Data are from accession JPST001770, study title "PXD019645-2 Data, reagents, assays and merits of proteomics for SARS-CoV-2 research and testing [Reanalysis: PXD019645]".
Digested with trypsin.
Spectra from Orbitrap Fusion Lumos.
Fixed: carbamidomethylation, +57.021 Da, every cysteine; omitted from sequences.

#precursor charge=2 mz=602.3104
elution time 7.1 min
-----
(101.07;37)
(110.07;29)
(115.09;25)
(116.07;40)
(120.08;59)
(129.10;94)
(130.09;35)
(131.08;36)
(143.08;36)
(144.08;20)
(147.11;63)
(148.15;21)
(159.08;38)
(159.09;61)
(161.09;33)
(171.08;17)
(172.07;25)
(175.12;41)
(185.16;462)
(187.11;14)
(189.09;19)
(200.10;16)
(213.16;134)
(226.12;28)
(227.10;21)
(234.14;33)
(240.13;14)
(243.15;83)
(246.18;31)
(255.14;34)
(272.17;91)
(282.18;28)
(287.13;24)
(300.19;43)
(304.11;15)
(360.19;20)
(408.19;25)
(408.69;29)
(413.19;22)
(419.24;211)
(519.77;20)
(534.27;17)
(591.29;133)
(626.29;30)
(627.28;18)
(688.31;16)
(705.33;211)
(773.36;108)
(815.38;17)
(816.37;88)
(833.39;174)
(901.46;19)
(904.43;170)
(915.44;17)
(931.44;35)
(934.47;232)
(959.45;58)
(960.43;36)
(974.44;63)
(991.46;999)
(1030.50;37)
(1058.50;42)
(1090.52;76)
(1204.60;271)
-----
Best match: LVSAQNGDFPR
Probability correct: 99%
Formula: C52H82N16O17; Monoisotopic mass: 1202.6044 Da; Precursor mass error: +1.5 ppm; Precursor neutral mass: 1202.606 Da; Order not fixed by the main ion series: none
Fragment assignments: {"175.12": "y1", "272.17": "y2", "419.24": "y3", "534.27": "y4", "591.29": "y5", "705.33": "y6", "833.39": "y7", "904.43": "y8", "991.46": "y9", "1090.52": "y10", "213.16": "b2", "300.19": "b3", "255.14": "y2-17", "815.38": "y7-18", "816.37": "y7-17", "408.19": "y7-18^2", "974.44": "y9-17", "282.18": "b3-18", "185.16": "a2", "131.08": "SA-28 internal", "144.08": "NG-28 internal", "159.08": "SA internal", "172.07": "NG internal", "187.11": "VS internal", "200.10": "AQ internal", "287.13": "SAQ internal", "101.07": "immonium Q", "120.08": "immonium F"}